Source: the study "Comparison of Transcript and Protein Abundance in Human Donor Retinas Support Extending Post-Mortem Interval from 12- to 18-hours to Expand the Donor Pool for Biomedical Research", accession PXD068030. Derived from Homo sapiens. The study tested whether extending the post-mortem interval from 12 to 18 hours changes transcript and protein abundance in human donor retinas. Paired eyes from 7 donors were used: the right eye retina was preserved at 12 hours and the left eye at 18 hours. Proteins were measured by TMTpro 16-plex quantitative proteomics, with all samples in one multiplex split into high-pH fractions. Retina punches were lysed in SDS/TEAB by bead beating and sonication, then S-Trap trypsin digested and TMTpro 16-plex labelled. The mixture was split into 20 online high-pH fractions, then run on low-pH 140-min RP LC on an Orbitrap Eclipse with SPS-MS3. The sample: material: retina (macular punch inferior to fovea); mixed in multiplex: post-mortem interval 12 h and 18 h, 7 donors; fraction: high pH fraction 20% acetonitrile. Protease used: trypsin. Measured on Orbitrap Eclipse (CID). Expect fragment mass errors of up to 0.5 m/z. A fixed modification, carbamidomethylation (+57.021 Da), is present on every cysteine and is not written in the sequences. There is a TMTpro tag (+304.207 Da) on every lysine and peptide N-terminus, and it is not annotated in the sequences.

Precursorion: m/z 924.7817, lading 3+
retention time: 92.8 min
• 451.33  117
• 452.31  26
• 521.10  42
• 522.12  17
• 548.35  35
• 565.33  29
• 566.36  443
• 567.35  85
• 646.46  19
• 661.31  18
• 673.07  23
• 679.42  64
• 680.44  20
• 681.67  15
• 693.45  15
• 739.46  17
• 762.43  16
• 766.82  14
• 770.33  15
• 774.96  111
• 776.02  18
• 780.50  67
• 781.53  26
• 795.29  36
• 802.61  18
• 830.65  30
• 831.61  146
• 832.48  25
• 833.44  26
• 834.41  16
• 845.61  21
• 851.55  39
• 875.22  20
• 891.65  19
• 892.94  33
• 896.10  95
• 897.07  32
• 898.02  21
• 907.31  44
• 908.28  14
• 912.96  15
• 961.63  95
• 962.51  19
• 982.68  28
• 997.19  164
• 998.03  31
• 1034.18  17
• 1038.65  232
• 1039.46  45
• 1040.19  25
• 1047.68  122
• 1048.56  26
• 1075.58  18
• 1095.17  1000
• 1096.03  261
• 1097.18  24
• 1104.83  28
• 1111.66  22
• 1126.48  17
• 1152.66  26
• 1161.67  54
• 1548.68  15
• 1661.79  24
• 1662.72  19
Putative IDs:
* YM[Oxidation]EEMADTADAIEMATLDK (about even, 55%)
* YMEEM[Oxidation]ADTADAIEMATLDK (about even, 45%)
Localization is not certain.
Measured neutral mass: 2771.323 Da
Assigned peaks under the best match:
  451.33 y1+
  452.31 y1+ iso1
  548.35 y2-H2O+
  566.36 y2+
  567.35 y2+ iso1
  679.42 y3+
  680.44 y3+ iso1
  774.96 b11++
  780.50 y4+
  781.53 y4+ iso1
  831.61 b12++
  833.44 y5-H2O+
  834.41 y5-H2O+ iso1
  851.55 y5+
  896.10 b13++
  961.63 b14++
  982.68 y6+
  997.19 b15++
  1038.65 b16-H2O++
  1047.68 b16++
  1095.17 b17-H2O++
  1111.66 y7+
  1152.66 b18-H2O++
  1161.67 b18++
  1548.68 b11+
  1661.79 b12+
  1662.72 b12+ iso1